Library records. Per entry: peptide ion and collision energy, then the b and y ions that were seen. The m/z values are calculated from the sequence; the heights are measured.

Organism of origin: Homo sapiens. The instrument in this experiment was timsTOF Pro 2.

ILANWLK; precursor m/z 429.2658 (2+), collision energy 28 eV
227.175 201 b(2)
260.197 256 y(2)
412.255 344 b(4)
446.276 228 y(3)
560.319 203 y(4)
598.335 171 b(5)
631.356 999 y(5)
744.440 911 y(6)

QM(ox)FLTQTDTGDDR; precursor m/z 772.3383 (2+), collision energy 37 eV
276.101 255 b(2)
290.146 471 y(2)
423.170 282 b(3)
462.194 294 y(4)
536.254 264 b(4)
563.242 999 y(5)
637.301 234 b(5)
678.269 417 y(6)
765.360 291 b(6)
779.317 717 y(7)
907.375 459 y(8)
1008.423 405 y(9)
1121.507 303 y(10)
1254.531 321 b(11)
1268.575 330 y(11)

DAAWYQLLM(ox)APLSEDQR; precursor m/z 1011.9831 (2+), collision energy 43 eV
444.188 973 b(4)
634.279 723 y(5)
735.310 198 b(6)
844.416 784 y(7)
848.394 620 b(7)
915.453 947 y(8)
961.478 999 b(8)
1062.488 827 y(9)
1288.657 439 y(11)

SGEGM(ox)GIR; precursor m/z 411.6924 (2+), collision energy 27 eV
274.103 825 b(3)
345.224 999 y(3)
492.260 749 y(4)
549.281 91 y(5)
678.324 855 y(6)

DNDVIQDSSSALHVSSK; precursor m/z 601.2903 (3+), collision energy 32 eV
230.077 420 b(2)
321.177 270 y(3)
345.104 930 b(3)
414.732 341 y(8)^2
420.245 316 y(4)
444.173 999 b(4)
458.248 291 y(9)^2
501.764 237 y(10)^2
557.257 235 b(5)
557.304 486 y(5)
559.278 351 y(11)^2
623.307 673 y(12)^2
670.388 524 y(6)
679.849 669 y(13)^2
729.383 382 y(14)^2
741.425 245 y(7)
786.897 147 y(15)^2
828.457 214 y(8)
915.489 249 y(9)
1002.521 187 y(10)
1117.548 231 y(11)
1245.607 185 y(12)

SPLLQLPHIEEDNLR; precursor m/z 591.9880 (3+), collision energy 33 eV
298.176 581 b(3)
402.246 243 y(3)
513.254 538 y(8)^2
517.273 303 y(4)
539.319 395 b(5)
561.781 596 y(9)^2
618.323 475 y(10)^2
646.315 487 y(5)
652.403 338 b(6)
682.352 553 y(11)^2
738.894 999 y(12)^2
775.358 389 y(6)
795.436 384 y(13)^2
888.442 298 y(7)
1025.501 129 y(8)
1122.554 409 y(9)

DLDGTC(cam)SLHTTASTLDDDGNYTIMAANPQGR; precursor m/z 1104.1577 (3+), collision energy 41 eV
232.140 400 y(2)
457.252 630 y(4)
479.250 396 y(9)^2
571.295 513 y(5)
642.332 999 y(6)
668.327 458 y(12)^2
696.838 441 y(13)^2
713.369 717 y(7)
730.820 34 b(14)^2
844.409 623 y(8)
844.875 593 b(16)^2
862.361 238 b(8)
869.378 472 y(16)^2
902.389 341 b(17)^2
957.493 413 y(9)
999.420 293 b(9)
1045.434 469 b(20)^2
1058.541 444 y(10)
1100.468 448 b(10)
1106.003 100 y(21)^2
1126.966 541 b(21)^2
1201.515 334 b(11)
1221.604 224 y(11)
1225.056 531 y(23)^2
1234.032 341 b(23)^2
1272.552 293 b(12)
1299.552 310 b(24)^2
1335.071 455 b(25)^2
1359.584 362 b(13)
1370.589 462 b(26)^2

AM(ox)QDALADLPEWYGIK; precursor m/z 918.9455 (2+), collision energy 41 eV
219.080 638 b(2)
347.138 487 b(3)
462.165 552 b(4)
533.202 598 b(5)
646.286 567 b(6)
666.361 999 y(5)
717.324 351 b(7)
795.404 321 y(6)
832.351 151 b(8)
892.456 678 y(7)
945.435 447 b(9)
1005.540 447 y(8)
1120.567 442 y(9)
1191.604 457 y(10)

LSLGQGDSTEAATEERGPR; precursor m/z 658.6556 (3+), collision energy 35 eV
371.229 666 b(4)
493.754 830 y(9)^2
499.287 137 b(5)
614.337 602 y(5)
709.829 981 y(13)^2
738.340 817 y(14)^2
743.379 620 y(6)
758.368 999 b(8)
802.369 862 y(15)^2
823.387 543 b(16)^2
830.880 953 y(16)^2
859.416 493 b(9)
887.422 794 y(17)^2
930.938 698 y(18)^2
1059.495 315 b(11)
1115.544 329 y(10)
1130.532 470 b(12)